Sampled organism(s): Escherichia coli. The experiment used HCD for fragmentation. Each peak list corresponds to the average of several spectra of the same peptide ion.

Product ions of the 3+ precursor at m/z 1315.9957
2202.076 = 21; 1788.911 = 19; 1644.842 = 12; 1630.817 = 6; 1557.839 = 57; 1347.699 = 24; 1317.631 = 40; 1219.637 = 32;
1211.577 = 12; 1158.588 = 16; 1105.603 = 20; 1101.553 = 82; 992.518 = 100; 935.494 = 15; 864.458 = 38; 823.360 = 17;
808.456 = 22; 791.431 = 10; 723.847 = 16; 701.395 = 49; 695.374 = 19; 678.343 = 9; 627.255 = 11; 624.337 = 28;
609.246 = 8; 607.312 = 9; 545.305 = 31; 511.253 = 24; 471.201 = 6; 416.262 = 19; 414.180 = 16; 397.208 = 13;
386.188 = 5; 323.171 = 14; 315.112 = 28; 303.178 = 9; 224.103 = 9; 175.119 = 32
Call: YTLQEGMPGLEN(deam)LALIPGC(cam)VGSSPIQNIGAYGVELQR (probable)
Modifications: deamidation on N12 and carbamidomethylation on C19; Theoretical neutral mass: 3944.9652 Da; Cleavages seen: 15 of 36; Protein match: UDP-N-acetylenolpyruvoylglucosamine reductase (murB, P08373); Protein positions: 95-131; Organism: Escherichia coli; Order taken from the database: Y1-M7, P8-I16, P17-V20, G21-S23, P24-I25, G32-V33
Explained peaks:
175.119  y1
303.178  y2
416.262  y3
545.305  y4
701.395  y6
864.458  y7
935.494  y8
992.518  y9
1105.603  y10
1219.637  y11
1347.699  y12
1557.839  y14
1788.911  y17
2202.076  y21
1101.553  y21²⁺
823.360  b7
315.112  PGC(cam) internal
397.208  PGLE internal
414.180  PGC(cam)V internal
471.201  PGC(cam)VG internal